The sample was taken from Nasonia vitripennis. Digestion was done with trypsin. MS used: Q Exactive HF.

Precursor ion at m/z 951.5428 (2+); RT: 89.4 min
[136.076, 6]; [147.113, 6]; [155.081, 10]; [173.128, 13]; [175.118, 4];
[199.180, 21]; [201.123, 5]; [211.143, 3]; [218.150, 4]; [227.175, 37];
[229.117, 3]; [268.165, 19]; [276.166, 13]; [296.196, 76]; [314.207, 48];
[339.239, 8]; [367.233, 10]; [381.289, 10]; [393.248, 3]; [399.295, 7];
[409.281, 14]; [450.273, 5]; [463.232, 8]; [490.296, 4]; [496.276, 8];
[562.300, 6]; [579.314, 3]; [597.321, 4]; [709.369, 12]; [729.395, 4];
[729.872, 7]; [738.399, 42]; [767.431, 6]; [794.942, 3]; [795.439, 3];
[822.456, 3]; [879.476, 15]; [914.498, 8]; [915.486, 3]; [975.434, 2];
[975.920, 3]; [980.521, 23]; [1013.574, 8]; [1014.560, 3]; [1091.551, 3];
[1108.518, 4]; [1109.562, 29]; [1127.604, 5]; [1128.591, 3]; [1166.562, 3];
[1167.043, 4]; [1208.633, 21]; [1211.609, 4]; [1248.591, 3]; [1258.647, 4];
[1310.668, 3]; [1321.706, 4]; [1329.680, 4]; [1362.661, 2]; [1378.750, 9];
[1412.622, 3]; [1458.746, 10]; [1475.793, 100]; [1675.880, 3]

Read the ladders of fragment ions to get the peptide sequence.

From precursor m/z 951.5428 and charge 2+, the neutral mass comes to 1901.071 Da.

y ladder, starting at 19.018 for water plus a proton, read from the C-terminus:
y1 147.113: +128.095 = K
y2 218.150: +71.037 = A
y4 463.232: +245.082 = a gap (could be M + N, in either order)
y5 562.300: +99.068 = V
y6 709.369: +147.069 = F
y7 822.456: +113.087 = L/I
y8 879.476: +57.020 = G
y9 980.521: +101.045 = T
y10 1109.562: +129.041 = E
y11 1208.633: +99.071 = V
y12 1321.706: +113.073 = L/I
y14 1475.793: +154.087 = a gap (could be G + P, in either order)
From the last y ion to the intact peptide (MH+): 426.29 = an unassigned stretch

For the b series, read from the N-terminus and start from a proton (1.007):
b2 227.175: +226.168 = possibly L/I + L/I
b3 314.207: +87.032 = S

Joining the ladders at b 314.207 and y 1475.793: 113.09 = L/I

So far the sequence reads {226.168}SL{154.087}LVETGLFV{245.082}AK, with masses in place of the unread parts. Read L as L or I.

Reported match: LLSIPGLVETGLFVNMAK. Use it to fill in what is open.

Gap 226.168 -> LL (226.168)
Gap 154.087 -> PG (154.074)
Gap 245.082 -> NM (245.083)
Total: 1901.070 Da calculated, 1901.071 Da from the precursor.

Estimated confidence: confident
Explained peaks: {"147.113": "y1", "155.081": "PG internal", "199.180": "a2", "201.123": "y2-NH3", "211.143": "IP internal", "218.150": "y2", "227.175": "b2", "229.117": "VE internal", "268.165": "IPG internal", "296.196": "b3-H2O", "314.207": "b3", "367.233": "PGLV internal", "409.281": "b4-H2O", "463.232": "y4", "496.276": "PGLVE internal", "562.300": "y5", "597.321": "PGLVET internal", "709.369": "y6", "729.395": "y14-H2O^2", "738.399": "y14^2", "794.942": "y15^2", "795.439": "y15^2+i", "822.456": "y7", "879.476": "y8", "980.521": "y9", "1091.551": "y10-H2O", "1109.562": "y10", "1208.633": "y11", "1321.706": "y12", "1378.750": "y13", "1475.793": "y14"}